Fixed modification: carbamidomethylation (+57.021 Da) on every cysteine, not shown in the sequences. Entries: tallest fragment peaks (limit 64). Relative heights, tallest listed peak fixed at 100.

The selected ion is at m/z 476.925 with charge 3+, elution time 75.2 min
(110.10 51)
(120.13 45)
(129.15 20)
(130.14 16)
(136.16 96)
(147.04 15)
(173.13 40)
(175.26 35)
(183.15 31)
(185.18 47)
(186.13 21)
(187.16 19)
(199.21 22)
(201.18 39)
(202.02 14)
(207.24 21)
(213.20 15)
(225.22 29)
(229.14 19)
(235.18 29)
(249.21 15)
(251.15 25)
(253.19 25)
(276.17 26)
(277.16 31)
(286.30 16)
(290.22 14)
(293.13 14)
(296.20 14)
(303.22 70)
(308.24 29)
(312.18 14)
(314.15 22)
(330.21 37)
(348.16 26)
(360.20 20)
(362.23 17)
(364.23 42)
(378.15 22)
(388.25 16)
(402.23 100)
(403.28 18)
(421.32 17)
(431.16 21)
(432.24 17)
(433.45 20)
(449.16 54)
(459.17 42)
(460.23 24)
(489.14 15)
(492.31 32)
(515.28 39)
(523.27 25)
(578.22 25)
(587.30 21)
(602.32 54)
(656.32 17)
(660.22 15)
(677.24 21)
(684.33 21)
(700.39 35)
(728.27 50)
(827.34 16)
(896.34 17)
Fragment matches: 110.10 is H immonium, 120.13 is F immonium, 175.26 is y1, 229.14 is y2-NH3, 290.22 is b3-H2O, 303.22 is y3, 308.24 is b3, 402.23 is y4, 403.28 is y4 isotope, 515.28 is y5, 602.32 is y6, 728.27 is b7, 827.34 is b8
Leading candidate: GIHFSGEVSLVGAR
Confidence: confident
PTMs: none
Calculated monoisotopic mass: 1427.7521 Da
Explained intensity: 29%
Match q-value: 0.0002
Observed mass: 1427.753 Da
Order not fixed by the main ion series: G1-H3, F4-E7, G12-A13

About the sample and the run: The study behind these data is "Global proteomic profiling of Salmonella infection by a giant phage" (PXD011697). The specimen is from Salmonella phage SPN3US. The sample: material: cells; medium: M9CA medium with glucose. Proteolysis was carried out with trypsin. The mass spectrometer used for acquisition was Orbitrap Fusion Lumos. Fragment tolerance: 0.5 m/z.